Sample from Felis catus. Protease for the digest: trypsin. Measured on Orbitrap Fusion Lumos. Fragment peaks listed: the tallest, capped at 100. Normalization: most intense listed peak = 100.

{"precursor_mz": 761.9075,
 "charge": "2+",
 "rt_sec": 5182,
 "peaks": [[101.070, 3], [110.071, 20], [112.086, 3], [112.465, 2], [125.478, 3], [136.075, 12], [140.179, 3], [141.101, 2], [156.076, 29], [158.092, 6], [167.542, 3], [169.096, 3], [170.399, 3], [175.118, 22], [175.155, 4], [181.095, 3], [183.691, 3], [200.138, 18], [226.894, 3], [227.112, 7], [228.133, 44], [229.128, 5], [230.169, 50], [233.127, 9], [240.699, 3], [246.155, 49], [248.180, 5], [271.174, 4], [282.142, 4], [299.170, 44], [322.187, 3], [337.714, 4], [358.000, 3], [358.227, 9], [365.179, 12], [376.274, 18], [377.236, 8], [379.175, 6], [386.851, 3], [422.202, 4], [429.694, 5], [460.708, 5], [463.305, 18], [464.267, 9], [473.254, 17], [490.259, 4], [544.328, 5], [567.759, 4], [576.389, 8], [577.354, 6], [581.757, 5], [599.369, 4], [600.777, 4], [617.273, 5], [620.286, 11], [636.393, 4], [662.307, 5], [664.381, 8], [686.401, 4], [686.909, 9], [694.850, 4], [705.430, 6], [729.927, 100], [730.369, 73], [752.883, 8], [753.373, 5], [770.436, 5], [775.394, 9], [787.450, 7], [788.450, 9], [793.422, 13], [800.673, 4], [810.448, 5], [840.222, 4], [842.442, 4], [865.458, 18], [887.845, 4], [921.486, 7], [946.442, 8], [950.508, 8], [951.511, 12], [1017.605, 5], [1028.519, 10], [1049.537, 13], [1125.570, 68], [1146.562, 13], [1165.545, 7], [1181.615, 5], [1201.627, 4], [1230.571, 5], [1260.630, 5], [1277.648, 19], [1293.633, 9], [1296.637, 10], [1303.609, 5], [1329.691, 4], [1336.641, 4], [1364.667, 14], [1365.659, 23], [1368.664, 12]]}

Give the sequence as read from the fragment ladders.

The precursor at m/z 761.9075, charge 2+, has a neutral mass of 1521.800 Da.

y series, read from the C-terminus, starting from water plus a proton (19.018):
y1 175.118: +156.100 = R
y2 246.155: +71.037 = A
y 946.442: +700.287 = a gap, not read here
y 1146.562: +200.120 = a gap, perhaps L/I + S, or T + V
MH+ - last y ion: 376.25 = F with the terminal +229.16

The b ladder begins at 1.007 (a proton) and is read from the N-terminus:
b1 377.236: +376.229 = F with the terminal +229.16
b2 464.267: +87.031 = S
b3 577.354: +113.087 = L/I
b4 664.381: +87.027 = S
b5 793.422: +129.041 = E
b6 921.486: +128.064 = Q
b7 1049.537: +128.051 = Q
b9 1277.648: +228.111 = a gap, perhaps D + L/I, or E + V, or M + P
Beyond the last b ion, up to the whole peptide (MH+, less water): 227.15 = a gap, perhaps A + R

Together the steps give (tmt)-FSLSEQQ{228.111}AR, with each open stretch written as its mass. I and L are not distinguished.

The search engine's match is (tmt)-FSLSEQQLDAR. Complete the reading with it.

228.111: LD, 228.111 by calculation
Calculated mass 1521.799 Da; observed 1521.800 Da.

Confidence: confident, 99%
Labelled peaks: 101.07: imm. Q, 112.09: imm. R-17, 158.09: y1-17, 175.12: y1, 229.13: y2-17, 230.17: tag ion, 246.16: y2, 377.24: b1, 464.27: b2, 577.35: b3, 664.38: b4, 793.42: b5, 921.49: b6, 946.44: y8, 1049.54: b7, 1146.56: y10, 1260.63: b9-17, 1277.65: b9